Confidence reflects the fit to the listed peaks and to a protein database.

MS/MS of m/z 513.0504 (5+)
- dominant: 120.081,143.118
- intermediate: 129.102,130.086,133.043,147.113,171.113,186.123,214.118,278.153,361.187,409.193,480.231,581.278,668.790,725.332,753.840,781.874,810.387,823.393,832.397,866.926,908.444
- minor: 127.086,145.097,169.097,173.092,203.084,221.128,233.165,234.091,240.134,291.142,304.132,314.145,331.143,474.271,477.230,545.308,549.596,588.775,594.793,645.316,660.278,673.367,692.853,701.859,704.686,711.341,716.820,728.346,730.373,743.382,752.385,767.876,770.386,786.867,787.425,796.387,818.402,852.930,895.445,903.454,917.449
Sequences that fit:
#1 GLC[+57.0215]TGC[+57.0215]SRLDRTEIITFTAMMK | 0.99
Mods: carbamidomethylation on C3 and carbamidomethylation on C6; Monoisotopic mass: 2560.2270 Da; Backbone bonds with an ion: 11 of 21; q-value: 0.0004
Assigned peaks:
mz,ion
147.113,y1 +K
278.153,y2 +M
409.193,y3 +M
480.231,y4 +A
581.278,y5 +T
291.142,y5^2
728.346,y6 +F
171.113,b2 +GL
331.143,b3 +C[+57.0215]
753.840,b13^2
810.387,b14^2 +I
866.926,b15^2 +I
917.449,b16^2 +T
129.102,y1-18
130.086,y1-17
770.386,y13-17^2
908.444,b16-18^2
143.118,a2
145.097,internal TA-28
173.092,internal TA
203.084,internal AM
304.132,internal TAM
120.081,Imm-F
133.043,Imm-C(cam)

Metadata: Enzyme: trypsin. Fragmentation by HCD; spectra measured on Orbitrap Exploris 480.